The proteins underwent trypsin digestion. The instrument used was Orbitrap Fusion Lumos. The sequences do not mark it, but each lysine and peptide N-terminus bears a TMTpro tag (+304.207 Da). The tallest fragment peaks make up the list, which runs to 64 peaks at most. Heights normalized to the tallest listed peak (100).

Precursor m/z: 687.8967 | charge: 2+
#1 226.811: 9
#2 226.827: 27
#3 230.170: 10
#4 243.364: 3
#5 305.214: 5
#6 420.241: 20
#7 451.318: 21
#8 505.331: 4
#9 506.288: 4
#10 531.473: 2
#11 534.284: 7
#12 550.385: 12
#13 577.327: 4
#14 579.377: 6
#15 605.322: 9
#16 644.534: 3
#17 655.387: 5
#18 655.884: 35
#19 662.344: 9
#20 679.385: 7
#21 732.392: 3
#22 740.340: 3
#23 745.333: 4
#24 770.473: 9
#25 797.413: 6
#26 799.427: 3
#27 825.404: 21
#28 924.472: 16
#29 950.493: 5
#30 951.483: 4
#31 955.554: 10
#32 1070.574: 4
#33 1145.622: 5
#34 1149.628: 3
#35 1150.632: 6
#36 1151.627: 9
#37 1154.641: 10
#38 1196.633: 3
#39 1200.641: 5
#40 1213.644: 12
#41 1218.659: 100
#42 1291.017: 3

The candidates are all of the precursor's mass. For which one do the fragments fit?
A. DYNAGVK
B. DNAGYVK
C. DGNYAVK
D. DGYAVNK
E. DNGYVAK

The answer is B, DNAGYVK. b and y ions that find a matching peak: 6 for A, 10 for B, 6 for C, 4 for D and 5 for E.

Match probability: 0.99
Peaks accounted for:
mz,ion
305.214,tag ion
420.241,b(1)
451.318,y(1)
506.288,a(2)
534.284,b(2)
550.385,y(2)
577.327,a(3)
605.322,b(3)
662.344,b(4)
679.385,precursor-NH3²⁺
770.473,y(4)
797.413,a(5)
825.404,b(5)
924.472,b(6)
955.554,y(6)